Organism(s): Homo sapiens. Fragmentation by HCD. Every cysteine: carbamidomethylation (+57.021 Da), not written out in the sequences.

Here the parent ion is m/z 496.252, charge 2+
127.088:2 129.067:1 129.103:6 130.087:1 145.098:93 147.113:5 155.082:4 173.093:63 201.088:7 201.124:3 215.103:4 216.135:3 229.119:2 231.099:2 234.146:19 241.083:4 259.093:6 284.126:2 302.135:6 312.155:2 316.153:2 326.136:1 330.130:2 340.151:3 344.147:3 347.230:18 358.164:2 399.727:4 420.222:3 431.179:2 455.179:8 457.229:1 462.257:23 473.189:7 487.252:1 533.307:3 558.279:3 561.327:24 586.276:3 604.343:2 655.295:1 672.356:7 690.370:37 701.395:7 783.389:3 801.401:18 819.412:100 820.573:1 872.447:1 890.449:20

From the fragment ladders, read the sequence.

The uncharged mass of the precursor at m/z 496.252 (2+) is 990.489 Da.

y-ion series, C-terminus onward, starting at 19.018 (water plus a proton):
y1 147.113: +128.095 = K
y2 234.146: +87.033 = S
y3 347.230: +113.084 = L/I
y4 462.257: +115.027 = D
y5 561.327: +99.070 = V
y6 690.370: +129.043 = E
y7 819.412: +129.042 = E
y8 890.449: +71.037 = A
Gap from the last y ion to MH+: 101.05 = T

Beginning at a proton (1.007), read the b ions from the N-terminus:
b2 173.093: +172.086 = possibly A + T
b3 302.135: +129.042 = E
b4 431.179: +129.044 = E

The assignment is TAEEVDLSK, and calculation gives its mass as 990.487 Da. The ladders do not distinguish L from I.

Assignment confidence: firm, 99%
Peak assignments: 129.103: y1-18; 130.087: y1-17; 145.098: a2; 147.113: y1; 155.082: b2-18; 173.093: b2; 201.088: int(AE); 201.124: int(LS); 215.103: int(VD); 216.135: y2-18; 229.119: int(EV); 231.099: int(EE-28); 234.146: y2; 241.083: int(EE-18); 259.093: int(EE); 284.126: b3-18; 302.135: b3; 316.153: int(DLS); 326.136: int(EVD-18); 330.130: int(AEE); 340.151: int(EEV-18); 344.147: int(EVD); 347.230: y3; 358.164: int(EEV); 431.179: b4; 457.229: int(EVDL); 462.257: y4; 473.189: int(EEVD); 487.252: p-18^2+; 561.327: y5; 672.356: y6-18; 690.370: y6; 801.401: y7-18; 819.412: y7; 872.447: y8-18; 890.449: y8